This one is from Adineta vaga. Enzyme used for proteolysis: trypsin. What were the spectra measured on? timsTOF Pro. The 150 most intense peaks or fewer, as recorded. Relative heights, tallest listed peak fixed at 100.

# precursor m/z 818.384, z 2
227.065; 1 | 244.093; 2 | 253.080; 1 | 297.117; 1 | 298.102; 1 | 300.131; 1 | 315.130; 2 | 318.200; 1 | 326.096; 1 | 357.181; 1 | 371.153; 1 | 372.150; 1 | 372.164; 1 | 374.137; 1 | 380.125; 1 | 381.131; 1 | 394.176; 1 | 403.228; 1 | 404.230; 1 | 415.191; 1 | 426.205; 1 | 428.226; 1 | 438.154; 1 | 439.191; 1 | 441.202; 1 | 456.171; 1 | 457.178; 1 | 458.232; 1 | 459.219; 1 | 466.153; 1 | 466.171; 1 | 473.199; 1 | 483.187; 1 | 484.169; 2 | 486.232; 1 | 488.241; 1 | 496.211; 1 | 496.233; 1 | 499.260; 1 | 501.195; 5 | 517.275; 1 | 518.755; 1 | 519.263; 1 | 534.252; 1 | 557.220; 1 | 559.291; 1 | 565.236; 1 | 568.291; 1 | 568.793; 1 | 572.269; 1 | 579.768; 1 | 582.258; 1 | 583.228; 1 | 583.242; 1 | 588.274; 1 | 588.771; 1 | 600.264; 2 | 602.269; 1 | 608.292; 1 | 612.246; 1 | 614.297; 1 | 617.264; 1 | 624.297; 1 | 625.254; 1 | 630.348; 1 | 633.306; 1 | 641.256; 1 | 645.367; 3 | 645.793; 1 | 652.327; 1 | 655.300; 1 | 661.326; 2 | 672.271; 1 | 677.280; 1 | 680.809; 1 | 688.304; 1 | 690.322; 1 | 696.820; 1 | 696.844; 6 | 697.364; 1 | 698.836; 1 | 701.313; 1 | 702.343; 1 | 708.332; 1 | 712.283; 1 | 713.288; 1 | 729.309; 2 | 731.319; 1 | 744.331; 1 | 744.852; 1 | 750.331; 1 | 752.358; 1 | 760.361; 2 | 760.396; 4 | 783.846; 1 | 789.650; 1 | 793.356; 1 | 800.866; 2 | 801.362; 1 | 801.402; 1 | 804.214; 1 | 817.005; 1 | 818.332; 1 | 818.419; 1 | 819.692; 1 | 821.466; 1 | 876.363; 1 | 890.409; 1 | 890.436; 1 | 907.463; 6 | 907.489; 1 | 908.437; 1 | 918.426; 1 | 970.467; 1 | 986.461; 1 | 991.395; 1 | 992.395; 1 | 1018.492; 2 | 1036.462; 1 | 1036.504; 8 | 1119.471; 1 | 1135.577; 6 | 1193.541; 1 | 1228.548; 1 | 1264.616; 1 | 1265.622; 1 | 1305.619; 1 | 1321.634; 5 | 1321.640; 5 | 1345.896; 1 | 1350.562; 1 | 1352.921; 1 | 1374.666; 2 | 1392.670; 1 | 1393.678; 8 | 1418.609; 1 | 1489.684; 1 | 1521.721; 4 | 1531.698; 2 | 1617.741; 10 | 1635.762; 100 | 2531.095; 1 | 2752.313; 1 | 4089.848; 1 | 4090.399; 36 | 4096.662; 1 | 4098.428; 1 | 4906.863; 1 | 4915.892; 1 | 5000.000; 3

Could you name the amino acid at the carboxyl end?
K, lysine.

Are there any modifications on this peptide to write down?
No, none.

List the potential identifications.
* NEAGEVEFDKNGQAK: firm

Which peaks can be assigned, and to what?
227.065 is b(2)-NH3, 244.093 is b(2), 297.117 is b(3)-H2O, 298.102 is b(3)-NH3, 300.131 is internal NGQ, 315.130 is b(3), 357.181 is internal AGEV, 372.150 is b(4), 403.228 is y(4), 415.191 is internal DKNG, 428.226 is internal KNGQ, 473.199 is a(5), 483.187 is b(5)-H2O, 484.169 is b(5)-NH3, 501.195 is b(5), 517.275 is y(5), 518.755 is y(9)(2+), 559.291 is y(10)-H2O(2+), 568.291 is y(10)(2+), 568.793 is y(10)(2+) iso1, 572.269 is a(6), 582.258 is b(6)-H2O, 583.242 is b(6)-NH3, 600.264 is b(6), 624.297 is y(11)-NH3(2+), 645.367 is y(6), 645.793 is b(12)(2+), 652.327 is y(12)-H2O(2+), 661.326 is y(12)(2+), 696.844 is y(13)(2+), 701.313 is a(7), 712.283 is b(7)-NH3, 713.288 is b(7)-NH3 iso1, 729.309 is b(7), 752.358 is y(14)-H2O(2+), 760.396 is y(7), 890.436 is y(8)-NH3, 907.463 is y(8), 991.395 is b(9), 992.395 is b(9) iso1, 1018.492 is y(9)-H2O, 1036.504 is y(9), 1135.577 is y(10), 1264.616 is y(11), 1265.622 is y(11) iso1, 1321.640 is y(12), 1374.666 is y(13)-H2O, 1392.670 is y(13), 1418.609 is b(13), 1521.721 is y(14), 1635.762 is precursor